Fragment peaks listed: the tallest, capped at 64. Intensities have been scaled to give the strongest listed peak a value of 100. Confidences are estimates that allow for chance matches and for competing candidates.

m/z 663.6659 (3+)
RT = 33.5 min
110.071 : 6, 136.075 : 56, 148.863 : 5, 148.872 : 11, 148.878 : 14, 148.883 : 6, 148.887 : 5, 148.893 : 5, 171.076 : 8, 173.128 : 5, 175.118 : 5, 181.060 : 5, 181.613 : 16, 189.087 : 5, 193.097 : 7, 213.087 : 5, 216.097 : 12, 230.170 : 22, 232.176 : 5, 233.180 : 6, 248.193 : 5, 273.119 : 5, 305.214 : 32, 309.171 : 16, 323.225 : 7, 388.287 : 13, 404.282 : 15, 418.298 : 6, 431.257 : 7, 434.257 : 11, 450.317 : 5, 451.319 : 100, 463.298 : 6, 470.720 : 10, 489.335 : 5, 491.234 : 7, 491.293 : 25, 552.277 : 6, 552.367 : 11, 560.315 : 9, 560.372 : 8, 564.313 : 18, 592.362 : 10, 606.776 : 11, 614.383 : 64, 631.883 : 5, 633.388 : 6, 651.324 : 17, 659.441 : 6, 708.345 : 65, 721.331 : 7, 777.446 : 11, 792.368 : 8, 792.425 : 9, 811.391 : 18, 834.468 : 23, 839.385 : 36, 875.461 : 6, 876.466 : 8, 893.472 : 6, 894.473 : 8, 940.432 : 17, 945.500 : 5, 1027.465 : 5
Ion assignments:
451.319	y1 +K(tmtpro)
614.383	y2 +Y
777.446	y3 +Y
834.468	y4 +G
491.293	b1 +(tmtpro)-W
651.324	b2 +C(cam)
708.345	b3 +G
839.385	b4 +M
940.432	b5 +T
1027.465	b6 +S
945.500	y5-NH3
463.298	a1
811.391	a4
171.076	TS-H2O internal
189.087	TS internal
216.097	SQ internal
273.119	SQG internal
136.075	immonium Y
305.214	cleaved tag
Top hit: (tmtpro)-WC(cam)GMTSQGYYK(tmtpro), confident, 99%
Elemental formula: C77[13C]14H135N17[15N]4O24S2 | Monoisotopic mass: 1987.9781 Da | Explained intensity: 57% | Backbone bonds with an ion: 10 of 10 | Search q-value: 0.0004 | From protein: Procollagen galactosyltransferase 1 (COLGALT1, Q8NBJ5) | Taxon: Homo sapiens | Measured neutral mass: 1987.976 Da | Stretches of unproven order: none

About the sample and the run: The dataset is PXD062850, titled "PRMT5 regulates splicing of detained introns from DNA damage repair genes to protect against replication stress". The biological source of the sample is Homo sapiens. The protease used was trypsin. Instrument used: Orbitrap Eclipse. Fragmentation used: HCD.